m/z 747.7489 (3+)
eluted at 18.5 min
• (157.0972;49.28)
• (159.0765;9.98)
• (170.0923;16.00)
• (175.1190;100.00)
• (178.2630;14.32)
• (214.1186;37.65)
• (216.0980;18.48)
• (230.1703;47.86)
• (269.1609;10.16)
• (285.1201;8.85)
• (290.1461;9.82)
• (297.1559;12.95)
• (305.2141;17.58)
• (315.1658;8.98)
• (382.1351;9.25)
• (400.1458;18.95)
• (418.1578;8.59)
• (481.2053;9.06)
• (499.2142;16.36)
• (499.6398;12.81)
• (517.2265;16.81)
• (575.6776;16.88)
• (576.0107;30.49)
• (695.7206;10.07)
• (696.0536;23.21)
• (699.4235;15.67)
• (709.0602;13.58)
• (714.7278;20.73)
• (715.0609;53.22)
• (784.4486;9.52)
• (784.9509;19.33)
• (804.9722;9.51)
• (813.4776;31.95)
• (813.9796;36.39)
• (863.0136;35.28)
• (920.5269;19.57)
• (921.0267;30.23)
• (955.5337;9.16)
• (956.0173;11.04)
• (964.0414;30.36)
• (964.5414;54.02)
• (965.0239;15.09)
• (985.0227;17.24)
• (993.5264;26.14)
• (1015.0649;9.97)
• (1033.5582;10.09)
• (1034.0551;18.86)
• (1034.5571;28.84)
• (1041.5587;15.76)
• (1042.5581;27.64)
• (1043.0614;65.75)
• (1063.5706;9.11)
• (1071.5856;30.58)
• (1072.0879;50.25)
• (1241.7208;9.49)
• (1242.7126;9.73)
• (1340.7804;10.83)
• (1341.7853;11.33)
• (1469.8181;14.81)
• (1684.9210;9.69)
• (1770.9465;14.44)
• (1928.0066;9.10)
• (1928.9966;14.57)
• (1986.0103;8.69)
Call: VGGTSDVEVNEK(tmtpro)K(tmtpro)DR (prob. 99%)
Modifications: a TMTpro tag on K12 and a TMTpro tag on K13
Chemical formula: C82[13C]14H163N23[15N]4O33
Intensity explained: 53%
Bond coverage: 10 of 14
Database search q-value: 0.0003
Neutral mass: 2240.225 Da
Residues whose order the peaks leave open: E8-V9, N10-K13
Identified fragments:
• (157.0972;49.28) (b2)
• (159.0765;9.98) (?)
• (170.0923;16.00) (?)
• (175.1190;100.00) (y1)
• (178.2630;14.32) (?)
• (214.1186;37.65) (b3)
• (216.0980;18.48) (GGT internal)
• (230.1703;47.86) (?)
• (269.1609;10.16) (?)
• (285.1201;8.85) (?)
• (290.1461;9.82) (y2)
• (297.1559;12.95) (b4-H2O)
• (305.2141;17.58) (intact tag)
• (315.1658;8.98) (b4)
• (382.1351;9.25) (?)
• (400.1458;18.95) (?)
• (418.1578;8.59) (?)
• (481.2053;9.06) (?)
• (499.2142;16.36) (b6-H2O)
• (499.6398;12.81) (?)
• (517.2265;16.81) (b6)
• (575.6776;16.88) (?)
• (576.0107;30.49) (?)
• (695.7206;10.07) (y13^3)
• (696.0536;23.21) (y13^3+i)
• (699.4235;15.67) (y6^2)
• (709.0602;13.58) (?)
• (714.7278;20.73) (y14^3)
• (715.0609;53.22) (?)
• (784.4486;9.52) (?)
• (784.9509;19.33) (?)
• (804.9722;9.51) (?)
• (813.4776;31.95) (y8^2)
• (813.9796;36.39) (y8^2+i)
• (863.0136;35.28) (y9^2)
• (920.5269;19.57) (y10^2)
• (921.0267;30.23) (y10^2+i)
• (955.5337;9.16) (y11-NH3^2)
• (956.0173;11.04) (?)
• (964.0414;30.36) (y11^2)
• (964.5414;54.02) (y11^2+i)
• (965.0239;15.09) (?)
• (985.0227;17.24) (?)
• (993.5264;26.14) (?)
• (1015.0649;9.97) (?)
• (1033.5582;10.09) (?)
• (1034.0551;18.86) (b14^2)
• (1034.5571;28.84) (y13-NH3^2)
• (1041.5587;15.76) (?)
• (1042.5581;27.64) (?)
• (1043.0614;65.75) (?)
• (1063.5706;9.11) (?)
• (1071.5856;30.58) (y14^2)
• (1072.0879;50.25) (y14^2+i)
• (1241.7208;9.49) (?)
• (1242.7126;9.73) (?)
• (1340.7804;10.83) (?)
• (1341.7853;11.33) (?)
• (1469.8181;14.81) (?)
• (1684.9210;9.69) (?)
• (1770.9465;14.44) (?)
• (1928.0066;9.10) (?)
• (1928.9966;14.57) (?)
• (1986.0103;8.69) (?)

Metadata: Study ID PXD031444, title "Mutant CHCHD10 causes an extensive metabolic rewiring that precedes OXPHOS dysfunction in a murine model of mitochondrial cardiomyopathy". The sample analysed here came from Mus musculus. Recorded for this sample: material: heart. Peptides were generated by digestion with trypsin. For these measurements the instrument was Orbitrap Fusion Lumos and fragmentation was done by HCD.